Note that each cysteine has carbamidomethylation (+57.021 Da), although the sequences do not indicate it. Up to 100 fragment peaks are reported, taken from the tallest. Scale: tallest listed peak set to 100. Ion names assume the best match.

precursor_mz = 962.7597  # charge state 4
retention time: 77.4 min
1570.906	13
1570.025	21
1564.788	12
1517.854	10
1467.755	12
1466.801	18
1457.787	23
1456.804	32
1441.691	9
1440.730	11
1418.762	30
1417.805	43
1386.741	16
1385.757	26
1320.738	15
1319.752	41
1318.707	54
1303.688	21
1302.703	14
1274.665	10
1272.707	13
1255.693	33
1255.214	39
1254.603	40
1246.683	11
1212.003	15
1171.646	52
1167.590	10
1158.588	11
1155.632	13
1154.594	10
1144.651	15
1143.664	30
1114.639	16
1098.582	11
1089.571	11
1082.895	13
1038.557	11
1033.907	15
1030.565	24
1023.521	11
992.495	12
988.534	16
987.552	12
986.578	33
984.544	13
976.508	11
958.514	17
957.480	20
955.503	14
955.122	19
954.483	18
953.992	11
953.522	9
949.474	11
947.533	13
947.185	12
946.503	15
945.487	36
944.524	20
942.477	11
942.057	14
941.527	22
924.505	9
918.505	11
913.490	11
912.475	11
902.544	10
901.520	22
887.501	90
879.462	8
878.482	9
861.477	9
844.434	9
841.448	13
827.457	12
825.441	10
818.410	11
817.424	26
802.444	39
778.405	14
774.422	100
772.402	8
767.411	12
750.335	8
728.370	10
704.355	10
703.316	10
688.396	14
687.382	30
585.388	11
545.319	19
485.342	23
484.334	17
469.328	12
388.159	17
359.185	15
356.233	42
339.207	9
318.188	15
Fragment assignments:
y3-NH3: 356.233
y6: 687.382
y7: 774.422
b15²⁺: 818.410
y15²⁺: 827.457
y24³⁺: 879.462
y8: 887.501
y17²⁺: 924.505
y27³⁺: 984.544
y9: 986.578
b18-NH3²⁺: 992.495
y19²⁺: 1038.557
y20-NH3²⁺: 1098.582
y10: 1114.639
y11-NH3: 1154.594
y21²⁺: 1155.632
y11: 1171.646
y12: 1318.707
y13: 1417.805
y27-NH3²⁺: 1467.755
Rank 1: DTNGSQFFITTKPTPHLDGHHVVFGQVISGQEVVR (90%)
Elemental formula: C172H263N49O52 | Theoretical neutral mass: 3846.9442 Da | Error: +17.0 ppm | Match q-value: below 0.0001 | Taxon: Homo sapiens | Neutral mass: 3847.010 Da | Residues the ladder does not order: D1-F8, I9-T11, K12-T14, L17-D18, G19-H20, H21-V22, G30-R35

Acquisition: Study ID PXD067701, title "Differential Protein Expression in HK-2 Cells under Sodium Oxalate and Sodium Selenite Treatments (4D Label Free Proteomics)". Source species: Homo sapiens. Digest: trypsin. Instrument = Q Exactive; fragmentation = HCD.